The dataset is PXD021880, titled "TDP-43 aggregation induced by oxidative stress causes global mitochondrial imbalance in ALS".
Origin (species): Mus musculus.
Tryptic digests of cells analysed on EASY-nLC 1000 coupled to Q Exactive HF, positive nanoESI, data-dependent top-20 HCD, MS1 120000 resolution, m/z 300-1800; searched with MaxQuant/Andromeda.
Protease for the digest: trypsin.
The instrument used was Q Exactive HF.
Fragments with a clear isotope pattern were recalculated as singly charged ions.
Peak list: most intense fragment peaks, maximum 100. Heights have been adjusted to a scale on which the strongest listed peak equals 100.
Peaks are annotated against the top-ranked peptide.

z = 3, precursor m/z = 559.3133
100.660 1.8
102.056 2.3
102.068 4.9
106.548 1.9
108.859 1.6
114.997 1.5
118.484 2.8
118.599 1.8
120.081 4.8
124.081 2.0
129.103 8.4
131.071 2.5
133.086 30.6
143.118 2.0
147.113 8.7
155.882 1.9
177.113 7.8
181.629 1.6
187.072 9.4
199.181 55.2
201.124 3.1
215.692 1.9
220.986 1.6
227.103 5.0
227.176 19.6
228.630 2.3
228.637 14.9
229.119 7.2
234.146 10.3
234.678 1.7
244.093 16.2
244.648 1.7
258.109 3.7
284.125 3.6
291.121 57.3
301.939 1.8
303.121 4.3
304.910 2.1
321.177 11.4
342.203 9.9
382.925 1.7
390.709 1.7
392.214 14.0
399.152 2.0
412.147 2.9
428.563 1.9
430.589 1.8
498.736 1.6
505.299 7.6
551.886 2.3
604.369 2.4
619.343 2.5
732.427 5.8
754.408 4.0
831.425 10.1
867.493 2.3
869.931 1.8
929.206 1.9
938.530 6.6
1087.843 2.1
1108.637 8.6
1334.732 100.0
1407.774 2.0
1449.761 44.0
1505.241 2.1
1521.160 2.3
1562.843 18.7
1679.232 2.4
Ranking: unidentified
Observed mass: 1674.918 Da